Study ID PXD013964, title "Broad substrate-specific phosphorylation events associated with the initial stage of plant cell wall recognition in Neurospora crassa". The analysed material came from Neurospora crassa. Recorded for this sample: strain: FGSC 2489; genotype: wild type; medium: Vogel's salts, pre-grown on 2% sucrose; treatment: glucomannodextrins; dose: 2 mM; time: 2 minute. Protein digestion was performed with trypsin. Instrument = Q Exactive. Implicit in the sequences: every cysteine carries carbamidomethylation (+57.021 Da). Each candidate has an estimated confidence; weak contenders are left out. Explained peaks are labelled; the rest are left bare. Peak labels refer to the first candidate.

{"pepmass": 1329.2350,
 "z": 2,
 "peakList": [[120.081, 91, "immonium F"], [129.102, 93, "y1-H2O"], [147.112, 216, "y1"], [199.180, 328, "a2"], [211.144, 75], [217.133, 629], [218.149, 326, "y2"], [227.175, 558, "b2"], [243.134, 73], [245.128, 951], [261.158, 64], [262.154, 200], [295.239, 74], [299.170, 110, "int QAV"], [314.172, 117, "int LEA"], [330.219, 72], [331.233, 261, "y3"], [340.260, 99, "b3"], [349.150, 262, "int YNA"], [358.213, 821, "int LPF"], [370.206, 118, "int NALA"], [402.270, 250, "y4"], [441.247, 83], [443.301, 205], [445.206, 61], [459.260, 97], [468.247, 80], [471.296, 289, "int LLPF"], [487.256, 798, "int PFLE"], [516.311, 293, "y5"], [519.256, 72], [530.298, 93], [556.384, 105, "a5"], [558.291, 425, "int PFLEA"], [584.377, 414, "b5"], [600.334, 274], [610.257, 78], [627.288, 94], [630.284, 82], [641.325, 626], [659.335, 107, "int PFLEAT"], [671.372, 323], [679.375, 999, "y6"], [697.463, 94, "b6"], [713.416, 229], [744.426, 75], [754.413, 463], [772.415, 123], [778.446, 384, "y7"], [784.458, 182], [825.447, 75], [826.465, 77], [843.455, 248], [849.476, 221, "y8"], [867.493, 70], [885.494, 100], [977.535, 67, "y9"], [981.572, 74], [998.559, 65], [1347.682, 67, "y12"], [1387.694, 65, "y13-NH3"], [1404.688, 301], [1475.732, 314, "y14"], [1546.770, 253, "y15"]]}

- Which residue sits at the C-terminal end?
  Lysine, i.e. K.

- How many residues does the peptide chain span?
  The peptide has 25 residues.

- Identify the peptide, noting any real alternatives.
  LLLPFLEATLAAGNQQQAVYNALAK
Match probability: 99%
Alternative assignments: none

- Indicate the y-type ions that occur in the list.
  y1, y2, y3, y4, y5, y6, y7, y8, y9, y12, y14 and y15.